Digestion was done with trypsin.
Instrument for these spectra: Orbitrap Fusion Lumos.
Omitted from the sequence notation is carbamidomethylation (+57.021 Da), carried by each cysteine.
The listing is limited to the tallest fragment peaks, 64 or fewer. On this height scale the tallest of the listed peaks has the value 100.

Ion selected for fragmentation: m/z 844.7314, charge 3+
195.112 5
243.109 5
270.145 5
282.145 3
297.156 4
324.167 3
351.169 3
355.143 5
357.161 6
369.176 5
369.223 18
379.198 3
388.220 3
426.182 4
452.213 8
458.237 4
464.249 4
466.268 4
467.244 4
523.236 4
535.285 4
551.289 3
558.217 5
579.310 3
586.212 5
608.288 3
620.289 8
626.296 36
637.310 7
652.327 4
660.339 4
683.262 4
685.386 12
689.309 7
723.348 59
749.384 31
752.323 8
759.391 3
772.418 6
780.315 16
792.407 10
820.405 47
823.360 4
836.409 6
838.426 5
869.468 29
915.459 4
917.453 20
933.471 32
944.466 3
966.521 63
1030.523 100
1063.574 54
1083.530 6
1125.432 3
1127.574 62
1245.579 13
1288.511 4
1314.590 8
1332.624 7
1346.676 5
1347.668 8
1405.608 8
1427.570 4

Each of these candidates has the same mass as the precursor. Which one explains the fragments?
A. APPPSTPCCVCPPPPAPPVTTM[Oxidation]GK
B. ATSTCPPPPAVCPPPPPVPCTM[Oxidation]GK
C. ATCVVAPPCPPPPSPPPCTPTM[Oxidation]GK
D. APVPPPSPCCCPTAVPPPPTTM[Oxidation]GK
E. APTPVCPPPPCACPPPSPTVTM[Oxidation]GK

The peptide is APTPVCPPPPCACPPPSPTVTM[Oxidation]GK (E). Tally of matched b and y ions: 5 for A, 2 for B, 2 for C, 2 for D and 18 for E.

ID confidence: almost certain
Explained peaks: 351.169: y3; 452.213: y4; 551.289: y5; 652.327: y6; 749.384: y7; 836.409: y8; 933.471: y9; 467.244: y9++; 1030.523: y10; 1127.574: y11; 270.145: b3; 466.268: b5; 626.296: b6; 723.348: b7; 820.405: b8; 917.453: b9; 1245.579: b12; 1405.608: b13; 388.220: y4-CH4SO; 685.386: y7-CH4SO; 772.418: y8-CH4SO; 869.468: y9-CH4SO; 915.459: y9-H2O; 458.237: y9-H2O++; 966.521: y10-CH4SO; 1063.574: y11-CH4SO; 608.288: b6-H2O; 792.407: a8; 195.112: int PP; 282.145: int PPS; 355.143: int CPP; 357.161: int PVC; 379.198: int PPPS; 426.182: int PPCA; 523.236: int PPPCA; 579.310: int PPSPTV; 586.212: int PPCAC; 620.289: int PPPPCA; 683.262: int PPPCAC